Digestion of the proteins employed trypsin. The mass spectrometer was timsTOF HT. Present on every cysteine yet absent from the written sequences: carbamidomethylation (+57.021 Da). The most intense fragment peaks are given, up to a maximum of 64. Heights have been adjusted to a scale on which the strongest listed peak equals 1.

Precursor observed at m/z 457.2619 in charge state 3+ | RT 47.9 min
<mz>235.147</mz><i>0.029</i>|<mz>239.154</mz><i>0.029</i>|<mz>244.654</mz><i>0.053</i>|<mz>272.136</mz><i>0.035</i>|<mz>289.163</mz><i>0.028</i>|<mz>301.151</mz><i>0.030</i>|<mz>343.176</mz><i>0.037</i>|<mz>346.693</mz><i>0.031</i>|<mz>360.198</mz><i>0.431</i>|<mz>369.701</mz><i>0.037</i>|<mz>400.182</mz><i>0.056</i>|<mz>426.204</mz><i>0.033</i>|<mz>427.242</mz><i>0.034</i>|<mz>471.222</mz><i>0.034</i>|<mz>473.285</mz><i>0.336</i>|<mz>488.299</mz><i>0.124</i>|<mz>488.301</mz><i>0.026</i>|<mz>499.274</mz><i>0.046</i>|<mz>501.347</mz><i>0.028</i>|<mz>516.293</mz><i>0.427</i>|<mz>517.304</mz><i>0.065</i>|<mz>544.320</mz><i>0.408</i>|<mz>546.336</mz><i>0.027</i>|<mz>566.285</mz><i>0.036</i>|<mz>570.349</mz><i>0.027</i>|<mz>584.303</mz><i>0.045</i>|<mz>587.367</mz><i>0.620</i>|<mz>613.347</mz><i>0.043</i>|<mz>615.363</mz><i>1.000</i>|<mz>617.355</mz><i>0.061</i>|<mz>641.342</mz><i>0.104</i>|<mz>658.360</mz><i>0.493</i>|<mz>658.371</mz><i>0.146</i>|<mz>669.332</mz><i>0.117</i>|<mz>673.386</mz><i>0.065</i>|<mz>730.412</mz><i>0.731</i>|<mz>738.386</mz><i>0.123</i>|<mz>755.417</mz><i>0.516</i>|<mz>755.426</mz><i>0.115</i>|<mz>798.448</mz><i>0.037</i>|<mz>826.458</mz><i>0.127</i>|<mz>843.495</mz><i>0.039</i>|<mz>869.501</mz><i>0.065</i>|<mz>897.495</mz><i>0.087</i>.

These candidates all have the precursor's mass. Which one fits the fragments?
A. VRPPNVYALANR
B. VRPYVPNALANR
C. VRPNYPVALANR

Option: B; peptide: VRPYVPNALANR. How many b and y ions match? 6 for A, 10 for B and 6 for C.

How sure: confident
Labelled peaks:
239.15 b2-NH3
272.14 y2-NH3
289.16 y2
343.18 y3-NH3
360.20 y3
369.70 y7-NH3(2+)
473.29 y4
488.30 a4
499.27 b4-NH3
516.29 b4
544.32 y5
587.37 a5
615.36 b5
641.34 y6-NH3
658.36 y6
738.39 y7-NH3
755.42 y7
826.46 b7
869.50 a8
897.50 b8
Probable second peptide in the scan: ALGGDVAALK [z=2] - b7 584.30, y7 673.39, y8 730.41, y9 843.50